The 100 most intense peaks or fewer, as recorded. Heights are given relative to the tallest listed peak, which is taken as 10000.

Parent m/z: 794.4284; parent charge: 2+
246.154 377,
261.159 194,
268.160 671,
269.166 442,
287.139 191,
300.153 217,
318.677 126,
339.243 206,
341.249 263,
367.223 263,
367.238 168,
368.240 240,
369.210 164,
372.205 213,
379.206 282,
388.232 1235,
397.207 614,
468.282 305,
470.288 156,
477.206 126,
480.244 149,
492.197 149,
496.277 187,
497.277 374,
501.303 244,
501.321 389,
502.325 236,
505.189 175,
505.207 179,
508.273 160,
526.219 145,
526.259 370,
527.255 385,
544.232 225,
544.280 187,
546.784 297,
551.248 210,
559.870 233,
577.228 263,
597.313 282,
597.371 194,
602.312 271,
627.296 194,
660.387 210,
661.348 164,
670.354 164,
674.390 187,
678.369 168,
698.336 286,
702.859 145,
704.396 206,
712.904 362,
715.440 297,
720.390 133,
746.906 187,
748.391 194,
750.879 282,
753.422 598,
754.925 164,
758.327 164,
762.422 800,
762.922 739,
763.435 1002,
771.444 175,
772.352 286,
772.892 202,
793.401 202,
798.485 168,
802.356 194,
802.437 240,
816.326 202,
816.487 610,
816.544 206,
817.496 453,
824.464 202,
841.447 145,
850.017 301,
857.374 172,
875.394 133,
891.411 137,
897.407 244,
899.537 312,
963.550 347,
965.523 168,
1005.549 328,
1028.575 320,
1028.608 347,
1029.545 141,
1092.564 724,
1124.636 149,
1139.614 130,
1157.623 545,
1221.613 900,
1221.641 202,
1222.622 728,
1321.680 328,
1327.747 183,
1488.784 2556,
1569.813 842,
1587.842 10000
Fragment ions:
246.154,y2
388.232,y4
501.321,y5
715.440,y7
816.487,y8
1092.564,y10
546.784,y10^2
1221.613,y11
1488.784,y14
268.160,b3
367.238,b4
496.277,b5
772.352,b7
597.371,y6-17
798.485,y8-18
1028.575,y10-64
602.312,y11-18^2
468.282,a5
762.422,p-64^2
1587.842,p
300.153,int. AVE
397.207,int. PAVE
502.325,y5 iso1
762.922,p-64^2 iso1
817.496,y8 iso1
1222.622,y11 iso1
Suggested sequence: VPAVEEM[+15.9949]TTLLAAAR (prob. 99%)
Mass error: +5.3 ppm
Matched intensity: 57%
Cleavages seen: 9 of 14
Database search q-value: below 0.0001
Protein match: 5-methyltetrahydropteroyltriglutamate--homocysteine methyltransferase (metE, Q9AAW1)

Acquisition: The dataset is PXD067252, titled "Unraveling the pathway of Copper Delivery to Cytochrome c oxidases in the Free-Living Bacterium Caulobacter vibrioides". The sample analysed here came from Caulobacter vibrioides NA1000. Conditions of this sample: strain: NA1000; material: whole cells. Cleaved with trypsin. Data acquired on timsTOF Pro.